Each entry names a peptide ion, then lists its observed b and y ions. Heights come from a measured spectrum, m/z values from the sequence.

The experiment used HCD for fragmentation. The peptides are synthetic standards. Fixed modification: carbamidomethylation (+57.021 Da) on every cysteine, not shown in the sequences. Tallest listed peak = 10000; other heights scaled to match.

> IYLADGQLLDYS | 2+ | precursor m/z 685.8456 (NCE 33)
106.050 | 1637 = y1; 269.113 | 7900 = y2; 277.155 | 10000 = b2;
384.140 | 600 = y3; 390.239 | 4031 = b3; 461.276 | 1231 = b4;
576.303 | 2003 = b5; 633.324 | 550 = b6; 761.383 | 6167 = b7;
874.467 | 3726 = b8; 987.551 | 523 = b9; 1102.578 | 949 = b10

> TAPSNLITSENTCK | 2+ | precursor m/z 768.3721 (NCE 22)
147.113 | 19 = y1; 173.092 | 224 = b2; 270.145 | 47 = b3;
307.143 | 57 = y2; 357.177 | 27 = b4; 408.191 | 68 = y3;
471.220 | 25 = b5; 522.234 | 122 = y4; 584.304 | 355 = b6;
651.277 | 75 = y5; 682.330 | 10000 = y12++; 697.388 | 291 = b7;
717.848 | 164 = y13++; 738.309 | 360 = y6; 798.436 | 88 = b8;
839.356 | 1076 = y7; 952.440 | 979 = y8; 1014.510 | 22 = b10;
1065.525 | 196 = y9; 1179.567 | 151 = y10; 1229.601 | 25 = b12;
1266.599 | 118 = y11; 1363.652 | 333 = y12

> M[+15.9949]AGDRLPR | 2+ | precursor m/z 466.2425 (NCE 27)
175.119 | 1835 = y1; 219.080 | 814 = b2; 271.182 | 8813 = y4++;
272.172 | 1283 = y2; 328.696 | 10000 = y5++; 385.256 | 621 = y3;
391.128 | 735 = b4; 392.725 | 589 = y7++; 541.357 | 645 = y4;
656.384 | 3081 = y5; 660.313 | 735 = b6; 757.366 | 429 = b7

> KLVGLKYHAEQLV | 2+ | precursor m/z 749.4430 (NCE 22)
118.086 | 115 = y1; 242.186 | 226 = b2; 341.255 | 420 = b3;
359.229 | 333 = y3; 488.271 | 181 = y4; 511.360 | 481 = b5;
570.332 | 236 = b10++; 628.854 | 679 = y11++; 634.362 | 3740 = b11++;
639.455 | 309 = b6; 685.396 | 838 = y12++; 690.904 | 10000 = b12++;
696.367 | 331 = y6; 802.519 | 280 = b7; 859.431 | 385 = y7;
939.577 | 475 = b8; 987.526 | 341 = y8; 1010.615 | 401 = b9;
1139.657 | 865 = b10; 1157.631 | 417 = y10; 1256.700 | 335 = y11

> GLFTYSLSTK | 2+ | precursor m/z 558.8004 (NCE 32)
147.113 | 807 = y1; 171.113 | 3630 = b2; 248.160 | 1307 = y2;
318.181 | 1239 = b3; 335.193 | 3501 = y3; 349.690 | 175 = y6++;
400.213 | 157 = y7++; 419.229 | 723 = b4; 448.277 | 1517 = y4;
473.748 | 454 = y8++; 535.309 | 4832 = y5; 698.372 | 9844 = y6;
782.408 | 299 = b7; 799.420 | 10000 = y7; 946.488 | 6079 = y8

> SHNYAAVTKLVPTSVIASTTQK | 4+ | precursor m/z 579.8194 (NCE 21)
147.113 | 209 = y1; 225.098 | 163 = b2; 318.172 | 225 = y6++;
374.714 | 3135 = y7++; 376.219 | 591 = y3; 477.267 | 830 = y4;
523.619 | 1266 = b15+++; 561.314 | 2654 = b16+++; 564.299 | 5371 = y5;
584.993 | 1840 = b17+++; 592.825 | 1686 = b11++; 635.336 | 9126 = y6;
691.875 | 936 = b13++; 735.391 | 6055 = b14++; 743.347 | 302 = b7;
748.420 | 4888 = y7; 784.925 | 10000 = b15++; 841.467 | 755 = b16++;
847.488 | 219 = y8; 1184.642 | 551 = b11

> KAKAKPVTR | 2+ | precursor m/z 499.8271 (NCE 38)
175.119 | 10000 = y1; 200.139 | 1290 = b2; 276.167 | 329 = y2;
328.234 | 367 = b3; 399.271 | 683 = b4; 400.261 | 1476 = y7++;
435.780 | 991 = y8++; 472.288 | 4407 = y4; 600.383 | 2284 = y5;
671.420 | 4143 = y6; 870.552 | 2527 = y8

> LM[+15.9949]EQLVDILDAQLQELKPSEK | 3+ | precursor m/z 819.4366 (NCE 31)
147.113 | 623 = y1; 261.127 | 4072 = b2; 276.155 | 424 = y2;
351.213 | 52 = y6++; 363.187 | 585 = y3; 390.169 | 1925 = b3;
415.735 | 38 = y7++; 460.240 | 10000 = y4; 479.764 | 468 = y8++;
518.228 | 2168 = b4; 536.306 | 615 = y9++; 588.335 | 2334 = y5;
600.335 | 217 = y10++; 631.312 | 1126 = b5; 635.854 | 750 = y11++;
693.367 | 762 = y12++; 701.419 | 1259 = y6; 730.380 | 771 = b6;
749.909 | 1167 = y13++; 806.451 | 831 = y14++; 830.462 | 1349 = y7;
845.407 | 899 = b7; 863.965 | 1869 = y15++; 913.499 | 1899 = y16++;
958.520 | 1920 = y8; 970.041 | 1301 = y17++; 1034.070 | 374 = y18++;
1071.604 | 1727 = y9; 1091.077 | 124 = b19++; 1098.592 | 1057 = y19++;
1172.109 | 88 = y20++; 1186.602 | 108 = b10; 1199.663 | 738 = y10;
1257.640 | 63 = b11; 1270.700 | 964 = y11; 1385.727 | 1558 = y12;
1498.811 | 1119 = y13; 1611.895 | 231 = y14; 1726.922 | 458 = y15;
1825.991 | 175 = y16; 1939.075 | 30 = y17

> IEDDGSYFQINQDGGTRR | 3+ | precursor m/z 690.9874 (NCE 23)
175.119 | 17 = y1; 243.134 | 2446 = b2; 273.659 | 135 = y5++;
358.161 | 337 = b3; 452.223 | 122 = y8++; 473.188 | 172 = b4;
508.765 | 109 = y9++; 530.209 | 22 = b5; 546.311 | 148 = y5;
572.794 | 158 = y10++; 617.241 | 26 = b6; 646.329 | 473 = y11++;
727.860 | 595 = y12++; 771.376 | 447 = y13++; 780.305 | 21 = b7;
799.887 | 1410 = y14++; 857.401 | 1149 = y15++; 914.914 | 10000 = y16++;
979.435 | 3235 = y17++